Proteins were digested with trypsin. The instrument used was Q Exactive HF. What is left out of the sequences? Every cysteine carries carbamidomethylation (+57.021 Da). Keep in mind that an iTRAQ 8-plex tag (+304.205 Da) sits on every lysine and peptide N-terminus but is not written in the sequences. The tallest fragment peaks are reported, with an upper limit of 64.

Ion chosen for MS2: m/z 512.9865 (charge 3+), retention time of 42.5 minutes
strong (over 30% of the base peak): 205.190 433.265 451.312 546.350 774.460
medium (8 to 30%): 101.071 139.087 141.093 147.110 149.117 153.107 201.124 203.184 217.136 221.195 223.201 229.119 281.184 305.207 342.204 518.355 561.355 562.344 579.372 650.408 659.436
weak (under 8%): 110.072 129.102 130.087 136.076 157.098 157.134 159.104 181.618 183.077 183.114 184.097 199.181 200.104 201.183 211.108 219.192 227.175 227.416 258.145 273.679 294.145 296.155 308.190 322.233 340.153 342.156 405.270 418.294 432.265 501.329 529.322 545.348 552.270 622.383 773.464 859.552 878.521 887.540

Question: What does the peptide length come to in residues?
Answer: Length: 8 residues.

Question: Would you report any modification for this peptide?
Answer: No, none.

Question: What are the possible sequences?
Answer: QLLDLAQK, very strong, 99%

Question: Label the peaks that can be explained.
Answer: 101.07 is imm. Q, 227.18 is internal LL, 405.27 is a1, 433.27 is b1, 451.31 is y1, 518.36 is a2, 529.32 is b2-17, 546.35 is b2, 562.34 is y2-17, 579.37 is y2, 650.41 is y3, 659.44 is b3, 774.46 is b4, 859.55 is a5, 878.52 is y5, 887.54 is b5

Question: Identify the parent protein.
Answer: Cytochrome b-c1 complex subunit 1, mitochondrial (LOC102188264, A0A8C2S1J5), residues 241 to 248; number of other genes with the same peptide: 1.

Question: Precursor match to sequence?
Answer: The calculated m/z comes out at 512.9905, for an error of -7.8 ppm.

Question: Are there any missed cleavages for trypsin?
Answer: None.

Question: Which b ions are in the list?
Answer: b1, b2, b3, b4 and b5.